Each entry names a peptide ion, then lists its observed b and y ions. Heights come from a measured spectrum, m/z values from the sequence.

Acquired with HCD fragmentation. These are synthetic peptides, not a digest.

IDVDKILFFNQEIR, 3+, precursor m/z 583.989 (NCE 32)
175.119	314	y1
229.118	646	b2
273.156	10	y4(2+)
288.203	472	y2
328.187	45	b3
330.177	34	y5(2+)
399.242	34	b7(2+)
403.711	31	y6(2+)
417.246	332	y3
443.214	86	b4
477.246	21	y7(2+)
545.304	490	y4
546.310	97	b9(2+)
571.309	423	b5
654.377	170	y10(2+)
659.347	999	y5
684.393	421	b6
711.891	142	y11(2+)
761.425	160	y12(2+)
788.424	13	b13(2+)
797.477	220	b7
806.416	895	y6
818.938	357	y13(2+)
944.545	188	b8
953.484	827	y7
1066.568	997	y8
1091.614	15	b9
1179.652	349	y9
1307.747	19	y10
1422.774	23	y11

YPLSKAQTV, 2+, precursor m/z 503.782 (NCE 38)
118.086	248	y1
219.134	467	y2
261.123	314	b2
347.193	101	y3
374.207	46	b3
418.230	30	y4
422.250	362	y8(2+)
461.239	29	b4
546.325	247	y5
589.334	47	b5
633.357	999	y6
660.372	41	b6
746.441	619	y7
788.430	23	b7
843.493	199	y8

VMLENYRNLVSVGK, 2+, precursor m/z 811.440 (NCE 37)
147.113	259	y1
204.134	999	y2
231.116	549	b2
303.203	224	y3
344.200	77	b3
390.235	338	y4
453.729	17	b7(2+)
473.243	28	b4
489.303	64	y5
510.750	72	b8(2+)
567.292	49	b9(2+)
575.322	17	y10(2+)
602.387	15	y6
696.386	49	y12(2+)
716.430	17	y7
750.349	16	b6
761.906	35	y13(2+)
872.531	51	y8
906.450	103	b7
1020.493	258	b8
1035.595	60	y9
1133.577	272	b9
1149.637	153	y10
1232.646	154	b10
1278.680	166	y11
1319.678	219	b11
1391.764	390	y12
1418.746	67	b12
1475.767	54	b13
1522.805	39	y13

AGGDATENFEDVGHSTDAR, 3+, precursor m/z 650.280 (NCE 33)
129.066	251	b2
175.119	148	y1
181.095	32	y3(2+)
186.087	176	b3
246.156	999	y2
301.114	393	b4
343.664	79	y6(2+)
361.183	43	y3
372.175	70	y7(2+)
421.709	134	y8(2+)
462.231	108	y4
479.223	113	y9(2+)
543.744	147	y10(2+)
549.263	302	y5
617.278	276	y11(2+)
674.300	392	y12(2+)
686.322	194	y6
738.821	257	y13(2+)
743.343	591	y7
789.345	278	y14(2+)
824.864	136	y15(2+)
842.411	270	y8
882.377	61	y16(2+)
939.398	65	y18(2+)
957.438	255	y9
1086.481	238	y10
1233.549	99	y11
1347.592	52	y12

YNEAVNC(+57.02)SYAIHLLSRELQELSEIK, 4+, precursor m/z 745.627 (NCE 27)
147.113	61	y1
260.197	141	y2
278.114	547	b2
407.156	279	b3
478.193	172	b4
565.653	36	y14(3+)
577.262	85	b5
589.356	25	y5
627.026	20	y16(3+)
681.381	53	y17(3+)
710.392	82	y18(3+)
722.904	112	y12(2+)
763.735	288	y19(3+)
779.446	119	y13(2+)
801.749	999	y20(3+)
834.772	602	y21(3+)
847.975	163	y14(2+)
858.451	540	y22(3+)
901.465	341	y23(3+)
904.517	75	y15(2+)
939.480	86	y24(3+)
940.036	85	y16(2+)
1021.568	139	y17(2+)
1065.084	161	y18(2+)
1145.099	127	y19(2+)
1202.120	160	y20(2+)
1251.655	39	y21(2+)
1287.173	32	y22(2+)

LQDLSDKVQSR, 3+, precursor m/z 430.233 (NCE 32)
175.119	143	y1
242.150	183	b2
262.151	110	y2
309.190	131	y5(2+)
357.177	117	b3
366.704	78	y6(2+)
390.210	376	y3
410.220	520	y7(2+)
466.762	380	y8(2+)
470.261	20	b4
489.278	367	y4
524.275	999	y9(2+)
588.304	342	y10(2+)
617.373	221	y5
672.320	30	b6
732.400	166	y6
819.432	319	y7
932.516	51	y8
1047.543	13	y9

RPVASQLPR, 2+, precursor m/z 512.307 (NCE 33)
175.119	365	y1
272.172	83	y2
434.256	118	y8(2+)
600.346	57	y5
639.357	248	b6
671.383	163	y6
752.441	410	b7
770.452	164	y7
849.494	94	b8
867.505	999	y8

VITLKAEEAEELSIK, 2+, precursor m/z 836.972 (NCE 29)
147.113	427	y1
213.160	354	b2
260.197	111	y2
314.207	661	b3
347.229	307	y3
427.292	151	b4
460.313	162	y4
623.830	329	y11(2+)
626.424	224	b6
680.372	210	y12(2+)
730.896	335	y13(2+)
787.438	101	y14(2+)
789.435	189	y7
1047.520	261	y9
1084.589	152	b10
1118.558	999	y10
1213.631	112	b11
1246.652	349	y11
1359.737	138	y12
1460.784	181	y13

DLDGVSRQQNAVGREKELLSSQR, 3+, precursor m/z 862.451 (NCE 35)
175.119	999	y1
229.118	375	b2
303.178	80	y2
344.145	163	b3
390.210	91	y3
401.167	294	b4
477.242	205	y4
480.777	53	y8(2+)
500.235	81	b5
500.246	81	b9(2+)
545.299	23	y9(2+)
557.268	39	b10(2+)
590.326	172	y5
592.786	69	b11(2+)
623.349	42	y10(2+)
642.321	29	b12(2+)
651.860	182	y11(2+)
701.394	114	y12(2+)
703.410	333	y6
736.913	97	y13(2+)
748.882	176	b14(2+)
793.934	128	y14(2+)
813.403	105	b15(2+)
832.452	239	y7
857.963	169	y15(2+)
871.427	35	b8
877.451	71	b16(2+)
921.993	252	y16(2+)
941.972	122	b17(2+)
960.547	180	y8
998.514	68	b18(2+)
1043.559	49	y18(2+)
1055.056	67	b19(2+)
1089.590	180	y9
1098.572	40	b20(2+)
1184.565	55	b11
1206.117	94	b22(2+)
1283.634	40	b12

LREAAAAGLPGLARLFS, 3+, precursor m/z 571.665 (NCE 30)
106.050	19	y1
253.118	19	y2
270.192	4	b2
306.677	8	b6(2+)
342.195	24	b7(2+)
370.706	63	b8(2+)
427.248	9	b9(2+)
430.753	999	y8(2+)
470.272	5	b4
487.295	12	y9(2+)
522.303	20	y4
541.309	13	b5
593.341	100	y5
612.346	52	b6
674.396	26	b14(2+)
683.383	30	b7
706.425	65	y6
722.401	4	y15(2+)
730.938	30	b15(2+)
740.405	745	b8
763.446	241	y7
804.473	20	b16(2+)
853.489	488	b9
860.499	720	y8
1007.563	11	b11
1030.604	6	y10

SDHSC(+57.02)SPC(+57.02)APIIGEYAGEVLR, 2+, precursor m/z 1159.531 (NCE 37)
175.119	347	y1
340.125	610	b3
387.271	142	y3
427.157	370	b4
587.188	165	b5
644.373	119	y6
674.220	200	b6
807.436	246	y7
931.303	111	b8
936.479	111	y8
993.500	476	y9
1002.340	176	b9
1316.721	999	y12
1387.758	186	y13
1547.789	96	y14
1644.841	751	y15
1731.873	239	y16